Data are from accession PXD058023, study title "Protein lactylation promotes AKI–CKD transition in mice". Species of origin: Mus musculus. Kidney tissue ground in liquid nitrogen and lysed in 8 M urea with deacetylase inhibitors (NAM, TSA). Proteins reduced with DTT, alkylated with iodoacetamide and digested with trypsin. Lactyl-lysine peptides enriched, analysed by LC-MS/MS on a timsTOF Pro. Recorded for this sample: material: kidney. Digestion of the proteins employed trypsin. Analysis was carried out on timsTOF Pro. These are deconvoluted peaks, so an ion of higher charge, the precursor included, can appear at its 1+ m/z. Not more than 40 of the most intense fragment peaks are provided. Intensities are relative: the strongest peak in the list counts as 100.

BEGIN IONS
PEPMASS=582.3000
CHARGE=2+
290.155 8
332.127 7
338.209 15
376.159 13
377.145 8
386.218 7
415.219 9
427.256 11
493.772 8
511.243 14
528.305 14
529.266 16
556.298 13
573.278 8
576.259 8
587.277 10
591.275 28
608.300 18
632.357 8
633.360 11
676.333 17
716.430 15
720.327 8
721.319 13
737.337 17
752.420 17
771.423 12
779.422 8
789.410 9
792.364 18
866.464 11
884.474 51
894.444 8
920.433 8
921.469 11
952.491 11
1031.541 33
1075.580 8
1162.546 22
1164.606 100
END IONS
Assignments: y4 (608.300), y7 +LAE (921.469), b4 (427.256), b5 +E (556.298), b7 +K(hib)N (884.474), b8 +F (1031.541), y3-NH3 (377.145), y4-NH3 (591.275), y5-NH3 (720.327), b3-H2O (338.209), b6-H2O (752.420), b7-H2O (866.464), a5 (528.305), internal-AEK(hib) (415.219), internal-AEK(hib)N (529.266)
Putative peptide: EILAEK(hib)NFN (highly likely, 90%)
Mods: hydroxyisobutyrylation on K6; Precursor mass error: -1.3 ppm; Explained intensity: 42%; Specificity: one end was not made by the enzyme; Order not shown by the fragments: E1-I2, L3-A4, K6-N7